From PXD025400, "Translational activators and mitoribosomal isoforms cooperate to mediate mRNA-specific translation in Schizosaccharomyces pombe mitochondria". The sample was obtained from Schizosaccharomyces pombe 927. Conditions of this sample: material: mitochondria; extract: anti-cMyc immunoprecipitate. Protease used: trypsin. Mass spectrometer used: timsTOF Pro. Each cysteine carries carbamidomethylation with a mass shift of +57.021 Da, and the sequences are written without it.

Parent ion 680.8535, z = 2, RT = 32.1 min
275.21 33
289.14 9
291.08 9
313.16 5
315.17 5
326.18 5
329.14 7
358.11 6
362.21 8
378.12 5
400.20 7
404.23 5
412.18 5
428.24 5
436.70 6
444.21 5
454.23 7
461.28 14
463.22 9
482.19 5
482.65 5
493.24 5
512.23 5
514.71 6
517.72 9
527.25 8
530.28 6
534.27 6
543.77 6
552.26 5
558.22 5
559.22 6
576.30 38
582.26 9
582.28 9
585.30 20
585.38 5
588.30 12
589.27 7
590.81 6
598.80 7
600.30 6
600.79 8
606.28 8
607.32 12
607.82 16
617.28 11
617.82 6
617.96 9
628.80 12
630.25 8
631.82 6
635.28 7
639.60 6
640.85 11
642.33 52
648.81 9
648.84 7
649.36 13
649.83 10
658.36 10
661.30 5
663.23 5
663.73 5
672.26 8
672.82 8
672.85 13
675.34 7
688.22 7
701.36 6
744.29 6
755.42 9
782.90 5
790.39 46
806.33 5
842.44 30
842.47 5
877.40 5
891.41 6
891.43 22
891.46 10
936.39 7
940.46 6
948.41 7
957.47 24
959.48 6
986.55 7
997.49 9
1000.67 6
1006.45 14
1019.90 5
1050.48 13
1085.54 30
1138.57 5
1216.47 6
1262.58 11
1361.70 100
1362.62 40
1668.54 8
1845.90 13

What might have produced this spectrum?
{"FKQDSLGPNQAR": "confident"}

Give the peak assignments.
y6-17^2+	313.16
b3	404.23
QDSL internal	444.21
y10-18^2+	534.27
y5	585.30
b5-17	589.27
y11-17^2+	598.80
b5	606.28
y11^2+	607.32
y11^2+ isotope	607.82
y6	642.33
b6-18	701.36
y7	755.42
y8	842.44
y9-17	940.46
y9	957.47
y10	1085.54

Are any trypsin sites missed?
Number missed: 1, directly after K2.

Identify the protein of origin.
SH3 domain-containing protein PJ696.02 (SPAPJ696.02, Q9URW6), residues 366 to 377.

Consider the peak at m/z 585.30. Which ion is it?
mz=585.30; ion=y5; description=the last 5 residues (PNQAR), charge 1+

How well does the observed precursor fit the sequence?
The theoretical value, m/z 680.8520, yields a relative error of +2.2 ppm.